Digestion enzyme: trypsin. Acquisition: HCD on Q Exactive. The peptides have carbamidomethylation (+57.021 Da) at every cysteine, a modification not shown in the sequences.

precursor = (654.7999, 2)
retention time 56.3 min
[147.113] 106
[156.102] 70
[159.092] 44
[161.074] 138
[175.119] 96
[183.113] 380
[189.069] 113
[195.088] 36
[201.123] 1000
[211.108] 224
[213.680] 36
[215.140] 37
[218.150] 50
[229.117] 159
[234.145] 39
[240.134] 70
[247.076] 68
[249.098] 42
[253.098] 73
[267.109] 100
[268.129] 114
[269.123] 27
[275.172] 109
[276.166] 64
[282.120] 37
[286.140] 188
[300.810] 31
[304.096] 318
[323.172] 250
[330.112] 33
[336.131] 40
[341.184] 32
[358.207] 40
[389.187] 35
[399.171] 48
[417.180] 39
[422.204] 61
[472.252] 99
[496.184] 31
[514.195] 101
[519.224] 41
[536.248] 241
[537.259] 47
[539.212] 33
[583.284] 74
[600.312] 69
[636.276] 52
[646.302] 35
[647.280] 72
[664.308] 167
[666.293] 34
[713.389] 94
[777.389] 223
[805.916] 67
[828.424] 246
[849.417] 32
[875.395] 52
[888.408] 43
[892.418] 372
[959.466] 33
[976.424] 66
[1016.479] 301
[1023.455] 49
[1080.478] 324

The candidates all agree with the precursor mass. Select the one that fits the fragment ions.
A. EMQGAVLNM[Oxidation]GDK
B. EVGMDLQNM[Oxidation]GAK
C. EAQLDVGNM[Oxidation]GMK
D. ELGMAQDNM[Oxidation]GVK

Answer: B (EVGMDLQNM[Oxidation]GAK). b and y ions that find a matching peak: 1 for A, 13 for B, 1 for C and 1 for D.

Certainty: 99%
Peaks accounted for: 147.113: y1, 218.150: y2, 275.172: y3, 422.204: y4, 536.248: y5, 664.308: y6, 777.389: y7, 892.418: y8, 1023.455: y9, 1080.478: y10, 229.117: b2, 286.140: b3, 417.180: b4, 358.207: y4-CH4SO, 472.252: y5-CH4SO, 519.224: y5-NH3, 600.312: y6-CH4SO, 647.280: y6-NH3, 713.389: y7-CH4SO, 828.424: y8-CH4SO, 875.395: y8-NH3, 959.466: y9-CH4SO, 1016.479: y10-CH4SO, 211.108: b2-H2O, 268.129: b3-H2O, 399.171: b4-H2O, 514.195: b5-H2O, 201.123: a2, 389.187: a4, 161.074: internal-GM-CO, 189.069: internal-GM, 247.076: internal-MD, 304.096: internal-GMD